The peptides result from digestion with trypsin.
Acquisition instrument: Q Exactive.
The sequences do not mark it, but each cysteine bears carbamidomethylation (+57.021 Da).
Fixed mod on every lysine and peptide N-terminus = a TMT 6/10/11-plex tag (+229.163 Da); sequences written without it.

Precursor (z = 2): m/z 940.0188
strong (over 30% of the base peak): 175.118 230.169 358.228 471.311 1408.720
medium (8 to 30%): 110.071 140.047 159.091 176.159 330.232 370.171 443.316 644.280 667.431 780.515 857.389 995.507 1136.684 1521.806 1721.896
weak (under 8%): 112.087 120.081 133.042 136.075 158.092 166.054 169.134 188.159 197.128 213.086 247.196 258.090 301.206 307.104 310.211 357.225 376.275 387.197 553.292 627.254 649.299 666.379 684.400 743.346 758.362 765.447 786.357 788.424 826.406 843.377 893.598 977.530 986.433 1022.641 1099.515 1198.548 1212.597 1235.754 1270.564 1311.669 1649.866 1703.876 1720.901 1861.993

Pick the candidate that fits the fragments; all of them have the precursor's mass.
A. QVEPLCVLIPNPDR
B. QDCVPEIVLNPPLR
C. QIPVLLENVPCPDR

Choice C (QIPVLLENVPCPDR). Totals of matched b and y ions: 4 for A, 3 for B and 19 for C.

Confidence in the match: firm, 99%
Peak identities: 175.118 = y1 +R, 387.197 = y3 +PD, 644.280 = y5 +PC, 743.346 = y6 +V, 857.389 = y7 +N, 986.433 = y8 +E, 1099.515 = y9 +L, 1212.597 = y10 +L, 1311.669 = y11 +V, 1408.720 = y12 +P, 1521.806 = y13 +I, 358.228 = b1 +Q, 471.311 = b2 +I, 667.431 = b4 +PV, 780.515 = b5 +L, 893.598 = b6 +L, 1022.641 = b7 +E, 1136.684 = b8 +N, 1235.754 = b9 +V, 158.092 = y1-NH3, 370.171 = y3-NH3, 627.254 = y5-NH3, 330.232 = a1, 443.316 = a2, 169.134 = int(PV-CO), 197.128 = int(PV), 213.086 = int(PD), 258.090 = int(PC), 310.211 = int(IPV), 666.379 = int(PVLLEN), 112.087 = Imm-R-NH3, 133.042 = Imm-C(cam), 230.169 = cleaved tag